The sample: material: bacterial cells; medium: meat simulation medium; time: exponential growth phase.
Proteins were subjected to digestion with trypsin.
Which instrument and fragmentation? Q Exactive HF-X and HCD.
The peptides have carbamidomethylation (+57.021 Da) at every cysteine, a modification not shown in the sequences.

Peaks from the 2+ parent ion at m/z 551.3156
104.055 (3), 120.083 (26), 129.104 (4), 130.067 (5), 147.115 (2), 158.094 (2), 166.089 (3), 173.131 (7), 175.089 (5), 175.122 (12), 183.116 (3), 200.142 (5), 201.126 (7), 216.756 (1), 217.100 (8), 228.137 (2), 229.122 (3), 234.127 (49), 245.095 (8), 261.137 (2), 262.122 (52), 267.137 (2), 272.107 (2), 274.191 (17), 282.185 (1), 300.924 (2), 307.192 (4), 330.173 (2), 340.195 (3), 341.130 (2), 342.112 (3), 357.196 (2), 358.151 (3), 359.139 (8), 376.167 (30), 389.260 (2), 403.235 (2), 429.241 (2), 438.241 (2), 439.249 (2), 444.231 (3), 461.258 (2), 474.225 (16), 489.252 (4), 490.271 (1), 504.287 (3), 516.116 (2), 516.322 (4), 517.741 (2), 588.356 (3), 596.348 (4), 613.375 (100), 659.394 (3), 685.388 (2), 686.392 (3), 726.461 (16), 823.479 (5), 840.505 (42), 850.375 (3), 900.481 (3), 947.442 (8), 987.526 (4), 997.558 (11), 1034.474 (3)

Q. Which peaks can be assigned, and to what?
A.
mz,ion
175.122,y1+ +R
274.191,y2+ +V
403.235,y3+ +E
516.322,y4+ +L
613.375,y5+ +P
307.192,y5++
726.461,y6+ +I
840.505,y7+ +N
262.122,b2+ +NF
376.167,b3+ +N
489.252,b4+ +I
158.094,y1-NH3+
596.348,y5-NH3+
823.479,y7-NH3+
245.095,b2-NH3+
359.139,b3-NH3+
234.127,a2+
461.258,a4+
200.142,NI-CO internal
201.126,EV-CO internal
228.137,NI internal
229.122,EV internal
120.083,imm. F

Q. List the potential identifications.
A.
* NFNIPLEVR	almost certain

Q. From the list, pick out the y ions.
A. y1, y2, y3, y4, y5, y6 and y7.

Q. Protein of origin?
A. Aspartokinase (CNY62_02760, A0A1D2LTU5, Brochothrix thermosphacta), residues 221 to 229; number of other genes with the same peptide: 1.